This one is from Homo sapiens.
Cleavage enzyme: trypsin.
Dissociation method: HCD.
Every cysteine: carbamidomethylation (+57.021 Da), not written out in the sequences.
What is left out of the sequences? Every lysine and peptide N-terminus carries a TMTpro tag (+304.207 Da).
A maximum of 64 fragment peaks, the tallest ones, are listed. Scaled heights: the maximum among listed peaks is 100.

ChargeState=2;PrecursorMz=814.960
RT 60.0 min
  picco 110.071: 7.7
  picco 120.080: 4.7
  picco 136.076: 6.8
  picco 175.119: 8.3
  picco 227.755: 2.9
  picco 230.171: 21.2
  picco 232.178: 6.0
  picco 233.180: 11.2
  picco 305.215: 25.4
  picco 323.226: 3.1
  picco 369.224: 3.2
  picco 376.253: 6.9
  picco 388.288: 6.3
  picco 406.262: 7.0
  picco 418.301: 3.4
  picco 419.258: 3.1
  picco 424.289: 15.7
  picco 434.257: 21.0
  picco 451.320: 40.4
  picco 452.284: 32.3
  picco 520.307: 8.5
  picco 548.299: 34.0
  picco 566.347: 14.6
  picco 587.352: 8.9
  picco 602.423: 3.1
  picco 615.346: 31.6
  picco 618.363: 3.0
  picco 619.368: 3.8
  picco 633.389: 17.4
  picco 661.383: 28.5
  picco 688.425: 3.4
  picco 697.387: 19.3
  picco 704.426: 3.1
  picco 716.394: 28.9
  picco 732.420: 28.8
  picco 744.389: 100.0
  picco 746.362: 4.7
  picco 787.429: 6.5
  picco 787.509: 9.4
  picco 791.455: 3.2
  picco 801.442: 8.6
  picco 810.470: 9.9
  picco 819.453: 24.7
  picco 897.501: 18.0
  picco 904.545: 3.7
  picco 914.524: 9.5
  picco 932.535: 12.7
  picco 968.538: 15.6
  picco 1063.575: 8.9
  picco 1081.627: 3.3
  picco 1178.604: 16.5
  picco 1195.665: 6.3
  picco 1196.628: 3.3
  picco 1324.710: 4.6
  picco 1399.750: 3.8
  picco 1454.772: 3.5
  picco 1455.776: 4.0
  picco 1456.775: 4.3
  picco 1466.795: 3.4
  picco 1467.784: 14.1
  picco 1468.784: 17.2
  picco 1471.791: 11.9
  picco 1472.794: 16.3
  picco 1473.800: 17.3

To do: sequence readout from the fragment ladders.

The precursor ion (m/z 814.960, charge 2+) has a neutral mass of 1627.905 Da.

y series (read from the C-terminus; start 19.018, water plus a proton):
y1 451.320: +432.302 = K(+304.21)
y2 566.347: +115.027 = D
y3 697.387: +131.040 = M
y4 810.470: +113.083 = L/I
y5 897.501: +87.031 = S
y6 968.538: +71.037 = A
y7 1081.627: +113.089 = L/I
y8 1195.665: +114.038 = N
From the last y ion up to MH+: 433.25 = E with the terminal +304.21

b ladder from the N-terminus, baseline proton = 1.007:
b1 434.257: +433.250 = E with the terminal +304.21
b2 548.299: +114.042 = N
b3 661.383: +113.084 = L/I
b4 732.420: +71.037 = A
b5 819.453: +87.033 = S
b6 932.535: +113.082 = L/I
b7 1063.575: +131.040 = M
b8 1178.604: +115.029 = D
Last b ion to whole peptide (MH+, less water): 432.30 = K(+304.21)

The match is ENIASLMDK (calculated mass 1627.910 Da). These steps cannot tell L from I.

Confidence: 0.99
Ion assignments: 305.215: tag ion; 406.262: a1; 434.257: b1; 451.320: y1; 520.307: a2; 548.299: b2; 566.347: y2; 633.389: a3; 661.383: b3; 697.387: y3; 704.426: a4; 732.420: b4; 791.455: a5; 801.442: b5-H2O; 810.470: y4; 819.453: b5; 897.501: y5; 904.545: a6; 914.524: b6-H2O; 932.535: b6; 968.538: y6; 1063.575: b7; 1081.627: y7; 1178.604: b8; 1195.665: y8